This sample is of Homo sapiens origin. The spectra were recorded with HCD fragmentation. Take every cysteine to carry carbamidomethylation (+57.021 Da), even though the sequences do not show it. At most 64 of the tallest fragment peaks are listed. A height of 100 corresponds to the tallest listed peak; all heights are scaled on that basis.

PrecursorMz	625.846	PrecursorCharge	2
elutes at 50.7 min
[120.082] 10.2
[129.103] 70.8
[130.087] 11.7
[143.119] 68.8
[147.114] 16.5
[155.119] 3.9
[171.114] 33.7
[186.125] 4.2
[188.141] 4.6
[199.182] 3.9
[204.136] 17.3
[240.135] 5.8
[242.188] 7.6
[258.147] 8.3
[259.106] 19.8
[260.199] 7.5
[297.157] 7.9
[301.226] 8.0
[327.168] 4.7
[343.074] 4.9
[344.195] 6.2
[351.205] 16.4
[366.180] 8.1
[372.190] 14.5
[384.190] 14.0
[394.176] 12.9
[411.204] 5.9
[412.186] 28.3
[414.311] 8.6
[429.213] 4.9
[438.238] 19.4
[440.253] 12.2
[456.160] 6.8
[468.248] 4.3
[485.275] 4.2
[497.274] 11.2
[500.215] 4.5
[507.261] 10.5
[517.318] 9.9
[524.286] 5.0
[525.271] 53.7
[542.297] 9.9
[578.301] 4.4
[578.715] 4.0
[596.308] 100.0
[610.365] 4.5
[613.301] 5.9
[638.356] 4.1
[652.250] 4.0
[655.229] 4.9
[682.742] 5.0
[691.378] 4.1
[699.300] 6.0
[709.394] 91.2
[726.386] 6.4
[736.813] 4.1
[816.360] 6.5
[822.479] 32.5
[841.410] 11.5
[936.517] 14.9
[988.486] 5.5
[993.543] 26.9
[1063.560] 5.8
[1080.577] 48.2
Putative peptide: GLSGNLIASSFGK, probability 99%
Modifications: none | Formula: C55H91N15O18 | Matched intensity: 79% | Cleavages seen: 11 of 12 | Precursor neutral mass: 1249.677 Da | Order not fixed by the main ion series: G1-L2
Ions assigned: 596.308 y6, 709.394 y7, 129.103 y1-18, 143.119 a2, 525.271 y5, 1080.577 y11, 171.114 b2, 822.479 y8, 412.186 b5-17, 993.543 y10, 259.106 SGN internal, 438.238 y4, 204.136 y2, 147.114 y1, 351.205 y3, 936.517 y9, 372.190 LSGN internal, 130.087 y1-17, 497.274 y10^2, 507.261 y5-18, 120.082 F immonium, 542.297 b6, 258.147 b3, 297.157 b4-18, 411.204 b5-18, 240.135 b3-18, 524.286 b6-18, 429.213 b5, 578.301 y6-18, 186.125 y2-18, 691.378 y7-18, 638.356 b7-17